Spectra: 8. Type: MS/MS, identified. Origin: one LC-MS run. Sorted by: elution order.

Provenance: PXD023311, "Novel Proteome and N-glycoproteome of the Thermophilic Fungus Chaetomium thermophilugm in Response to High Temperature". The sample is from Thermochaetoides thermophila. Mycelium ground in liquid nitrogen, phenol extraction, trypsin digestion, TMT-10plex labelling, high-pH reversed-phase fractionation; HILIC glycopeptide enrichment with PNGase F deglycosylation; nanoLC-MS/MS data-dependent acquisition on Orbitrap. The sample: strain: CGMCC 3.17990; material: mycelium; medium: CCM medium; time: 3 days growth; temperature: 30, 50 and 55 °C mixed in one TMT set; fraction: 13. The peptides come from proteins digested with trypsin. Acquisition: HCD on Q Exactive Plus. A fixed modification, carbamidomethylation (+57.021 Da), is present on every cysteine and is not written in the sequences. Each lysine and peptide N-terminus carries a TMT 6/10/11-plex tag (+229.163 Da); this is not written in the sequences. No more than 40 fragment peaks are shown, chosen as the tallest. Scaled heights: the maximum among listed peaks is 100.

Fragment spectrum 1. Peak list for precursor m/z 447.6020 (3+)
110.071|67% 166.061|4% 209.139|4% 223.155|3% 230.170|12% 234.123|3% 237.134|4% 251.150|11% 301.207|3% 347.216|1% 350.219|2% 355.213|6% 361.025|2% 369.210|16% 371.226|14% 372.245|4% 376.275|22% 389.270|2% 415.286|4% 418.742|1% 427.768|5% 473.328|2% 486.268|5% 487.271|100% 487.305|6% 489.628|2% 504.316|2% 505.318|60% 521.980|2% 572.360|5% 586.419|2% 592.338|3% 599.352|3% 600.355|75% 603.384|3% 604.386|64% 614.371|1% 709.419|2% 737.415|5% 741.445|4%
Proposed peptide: AADLHVEK
Confidence: 99%
Alternatives: n/a
Peak identities: 110.071 is immonium H, 209.139 is int HV-CO, 223.155 is int LH-CO, 230.170 is tag ion, 237.134 is int HV, 251.150 is int LH, 301.207 is b1, 350.219 is int LHV, 369.210 is b5^2+, 371.226 is y4^2+, 372.245 is b2, 376.275 is y1, 418.742 is b6^2+, 427.768 is y5^2+, 487.271 is b3, 487.305 is y2-H2O, 505.318 is y2, 572.360 is a4, 600.355 is b4, 604.386 is y3, 709.419 is a5, 737.415 is b5, 741.445 is y4

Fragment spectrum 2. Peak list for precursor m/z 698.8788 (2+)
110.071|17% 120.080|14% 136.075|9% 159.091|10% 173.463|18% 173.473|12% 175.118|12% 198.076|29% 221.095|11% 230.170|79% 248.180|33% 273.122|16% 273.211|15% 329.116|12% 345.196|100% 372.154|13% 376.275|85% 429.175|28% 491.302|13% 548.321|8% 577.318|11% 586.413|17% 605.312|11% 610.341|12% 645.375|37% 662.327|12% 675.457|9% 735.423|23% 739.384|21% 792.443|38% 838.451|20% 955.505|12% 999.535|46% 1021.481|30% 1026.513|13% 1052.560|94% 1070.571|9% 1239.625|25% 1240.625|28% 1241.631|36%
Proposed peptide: DPYGPFDK
Confidence: 99%
Alternatives: n/a
Peak identities: 120.080 is immonium F, 136.075 is immonium Y, 230.170 is tag ion, 345.196 is b1, 376.275 is y1, 491.302 is y2, 577.318 is a3, 605.312 is b3, 662.327 is b4, 735.423 is y4, 792.443 is y5, 955.505 is y6, 1021.481 is b7, 1052.560 is y7

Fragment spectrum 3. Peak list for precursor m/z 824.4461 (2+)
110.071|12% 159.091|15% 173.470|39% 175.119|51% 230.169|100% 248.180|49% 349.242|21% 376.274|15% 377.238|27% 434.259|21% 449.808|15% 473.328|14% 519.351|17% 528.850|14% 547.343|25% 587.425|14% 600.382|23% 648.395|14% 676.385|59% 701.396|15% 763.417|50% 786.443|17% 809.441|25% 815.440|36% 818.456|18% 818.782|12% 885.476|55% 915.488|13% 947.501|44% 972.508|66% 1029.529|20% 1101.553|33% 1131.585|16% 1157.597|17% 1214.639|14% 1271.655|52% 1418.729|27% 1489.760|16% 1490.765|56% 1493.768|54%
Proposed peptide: FGLESPSPSLSAAR
Confidence: 99%
Alternatives: n/a
Peak identities: 175.119 is y1, 230.169 is tag ion, 349.242 is a1, 377.238 is b1, 434.259 is b2, 519.351 is a3, 547.343 is b3, 648.395 is a4, 676.385 is b4, 701.396 is y7, 763.417 is b5, 815.440 is p-H2O^2+, 885.476 is y9, 947.501 is b7, 972.508 is y10, 1101.553 is y11, 1131.585 is b9, 1214.639 is y12, 1271.655 is y13
Likely also present: KLPTWTQQNEADIQLAR [z=3] - 600.382 is y5, 786.443 is y7, 915.488 is y8, 1029.529 is y9

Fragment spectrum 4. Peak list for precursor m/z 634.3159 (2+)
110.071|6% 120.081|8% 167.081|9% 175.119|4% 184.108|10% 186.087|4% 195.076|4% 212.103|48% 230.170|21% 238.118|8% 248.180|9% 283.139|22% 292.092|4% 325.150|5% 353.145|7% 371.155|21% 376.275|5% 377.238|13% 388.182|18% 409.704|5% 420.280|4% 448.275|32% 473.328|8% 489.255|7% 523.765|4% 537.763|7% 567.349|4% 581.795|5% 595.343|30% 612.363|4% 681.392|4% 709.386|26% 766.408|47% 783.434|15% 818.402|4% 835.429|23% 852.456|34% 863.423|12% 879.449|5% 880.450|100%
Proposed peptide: FAFNGNPNAS
Confidence: 99%
Alternatives: n/a
Peak identities: 120.081 is immonium F, 184.108 is int NP-CO, 186.087 is int NA, 212.103 is int NP, 230.170 is tag ion, 283.139 is int PNA, 371.155 is y4-NH3, 377.238 is b1, 388.182 is y4, 420.280 is a2, 448.275 is b2, 567.349 is a3, 595.343 is b3, 681.392 is a4, 709.386 is b4, 766.408 is b5, 852.456 is a6, 863.423 is b6-NH3, 880.450 is b6

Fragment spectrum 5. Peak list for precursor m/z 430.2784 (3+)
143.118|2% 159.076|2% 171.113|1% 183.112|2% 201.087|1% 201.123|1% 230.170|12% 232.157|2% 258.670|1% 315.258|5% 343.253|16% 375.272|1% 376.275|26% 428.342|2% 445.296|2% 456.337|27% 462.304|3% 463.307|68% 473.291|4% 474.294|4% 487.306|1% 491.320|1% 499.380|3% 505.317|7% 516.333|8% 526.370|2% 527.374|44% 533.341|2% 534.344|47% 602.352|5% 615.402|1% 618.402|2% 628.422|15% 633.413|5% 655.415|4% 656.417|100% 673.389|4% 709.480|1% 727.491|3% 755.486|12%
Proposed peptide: LLAEVASK
Confidence: 99%
Alternatives: n/a
Peak identities: 143.118 is int VA-CO, 159.076 is int AS, 171.113 is int VA, 201.087 is int AE, 230.170 is tag ion, 232.157 is y2^2+, 258.670 is y3-H2O^2+, 315.258 is a1, 343.253 is b1, 376.275 is y1, 428.342 is a2, 445.296 is y2-H2O, 456.337 is b2, 463.307 is y2, 499.380 is a3, 516.333 is y3-H2O, 527.374 is b3, 534.344 is y3, 615.402 is y4-H2O, 628.422 is a4, 633.413 is y4, 656.417 is b4, 727.491 is a5, 755.486 is b5

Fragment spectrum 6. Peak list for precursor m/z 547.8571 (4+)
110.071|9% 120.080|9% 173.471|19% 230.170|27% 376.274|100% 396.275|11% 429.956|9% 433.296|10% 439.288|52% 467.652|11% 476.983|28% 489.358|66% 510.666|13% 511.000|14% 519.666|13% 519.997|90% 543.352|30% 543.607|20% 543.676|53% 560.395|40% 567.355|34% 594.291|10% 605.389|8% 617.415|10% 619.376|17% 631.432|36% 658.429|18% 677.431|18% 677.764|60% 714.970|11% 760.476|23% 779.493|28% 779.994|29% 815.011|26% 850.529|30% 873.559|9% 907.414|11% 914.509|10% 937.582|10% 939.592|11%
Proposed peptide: KIKEEIEAALK
Confidence: 99%
Alternatives: n/a
Peak identities: 230.170 is tag ion, 376.274 is y1, 396.275 is b4^3+, 439.288 is b5^3+, 476.983 is b6^3+, 489.358 is y2, 519.997 is b7^3+, 543.352 is p-H2O^4+, 543.607 is p-H2O^4+ isotope, 543.676 is b8^3+, 560.395 is y3, 567.355 is b9^3+, 631.432 is y4, 658.429 is b5^2+, 714.970 is b6^2+, 760.476 is y5, 779.493 is b7^2+, 779.994 is b7^2+ isotope, 815.011 is b8^2+, 850.529 is b9^2+, 873.559 is y6

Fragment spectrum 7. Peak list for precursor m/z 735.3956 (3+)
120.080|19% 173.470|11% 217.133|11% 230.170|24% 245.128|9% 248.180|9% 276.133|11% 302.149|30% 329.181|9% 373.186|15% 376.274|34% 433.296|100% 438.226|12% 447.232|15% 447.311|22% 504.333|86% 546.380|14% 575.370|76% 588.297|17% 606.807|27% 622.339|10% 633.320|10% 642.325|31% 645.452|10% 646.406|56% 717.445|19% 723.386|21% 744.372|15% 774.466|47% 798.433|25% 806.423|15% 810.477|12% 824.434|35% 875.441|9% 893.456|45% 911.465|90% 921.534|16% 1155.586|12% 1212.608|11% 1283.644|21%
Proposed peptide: FASSTTSPFGAFGAAAAGK
Confidence: 99%
Alternatives: n/a
Peak identities: 120.080 is immonium F, 217.133 is int PF-CO, 230.170 is tag ion, 245.128 is int PF, 276.133 is int FGA, 302.149 is int PFG, 373.186 is int PFGA, 376.274 is y1, 433.296 is y2, 504.333 is y3, 575.370 is y4, 622.339 is b4, 646.406 is y5, 717.445 is y6, 723.386 is b5, 774.466 is y7, 806.423 is b6-H2O, 824.434 is b6, 893.456 is b7-H2O, 911.465 is b7, 921.534 is y8, 1155.586 is b9, 1212.608 is b10, 1283.644 is b11

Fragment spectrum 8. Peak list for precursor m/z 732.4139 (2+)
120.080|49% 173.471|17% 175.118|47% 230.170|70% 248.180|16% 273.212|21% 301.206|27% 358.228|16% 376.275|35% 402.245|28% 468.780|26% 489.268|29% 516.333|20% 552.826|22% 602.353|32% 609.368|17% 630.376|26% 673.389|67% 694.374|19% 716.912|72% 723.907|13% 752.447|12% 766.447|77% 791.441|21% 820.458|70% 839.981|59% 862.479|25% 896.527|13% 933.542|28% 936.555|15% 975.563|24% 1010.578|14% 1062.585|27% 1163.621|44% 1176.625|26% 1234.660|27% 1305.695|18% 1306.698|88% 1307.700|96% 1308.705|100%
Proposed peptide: AGMLAFLENLR
Confidence: 99%
Alternatives: n/a
Peak identities: 120.080 is immonium F, 175.118 is y1, 230.170 is tag ion, 273.212 is a1, 301.206 is b1, 358.228 is b2, 402.245 is y3, 489.268 is b3, 602.353 is b4, 673.389 is b5, 723.907 is p-NH3^2+, 791.441 is y6, 820.458 is b6, 862.479 is y7, 933.542 is b7, 975.563 is y8, 1062.585 is b8, 1163.621 is y10, 1176.625 is b9